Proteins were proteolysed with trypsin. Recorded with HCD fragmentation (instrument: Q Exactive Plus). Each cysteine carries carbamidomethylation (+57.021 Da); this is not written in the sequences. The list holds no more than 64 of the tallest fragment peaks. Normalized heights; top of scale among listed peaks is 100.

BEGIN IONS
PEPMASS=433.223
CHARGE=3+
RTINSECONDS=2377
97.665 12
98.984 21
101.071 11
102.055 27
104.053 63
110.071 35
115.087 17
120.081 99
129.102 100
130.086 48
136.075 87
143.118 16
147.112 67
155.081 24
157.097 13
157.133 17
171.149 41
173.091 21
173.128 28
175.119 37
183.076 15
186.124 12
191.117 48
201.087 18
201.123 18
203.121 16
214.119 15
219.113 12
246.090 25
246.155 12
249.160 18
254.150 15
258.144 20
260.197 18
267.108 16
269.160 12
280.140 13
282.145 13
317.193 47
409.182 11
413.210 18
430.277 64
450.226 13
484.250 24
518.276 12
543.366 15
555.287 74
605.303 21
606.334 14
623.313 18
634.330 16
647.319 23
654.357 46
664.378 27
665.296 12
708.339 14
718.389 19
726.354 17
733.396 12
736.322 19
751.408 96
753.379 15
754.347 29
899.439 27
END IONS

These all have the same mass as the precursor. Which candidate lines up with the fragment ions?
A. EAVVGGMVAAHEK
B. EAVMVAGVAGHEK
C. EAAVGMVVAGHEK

It is A, EAVVGGMVAAHEK. The b and y ion matches total 8 for A, 3 for B and 3 for C.

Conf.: 99%
Fragment annotation: 102.055 (a1), 104.053 (immonium M), 110.071 (immonium H), 129.102 (y1-H2O), 130.086 (y1-NH3), 147.112 (y1), 173.091 (a2), 183.076 (b2-H2O), 201.087 (b2), 214.119 (int. VGG), 246.090 (int. GGM), 258.144 (y2-H2O), 280.140 (int. AAH), 282.145 (b3-H2O), 409.182 (int. AAHE), 413.210 (y3), 450.226 (y9++), 484.250 (y4), 555.287 (y5), 654.357 (y6), 899.439 (y9)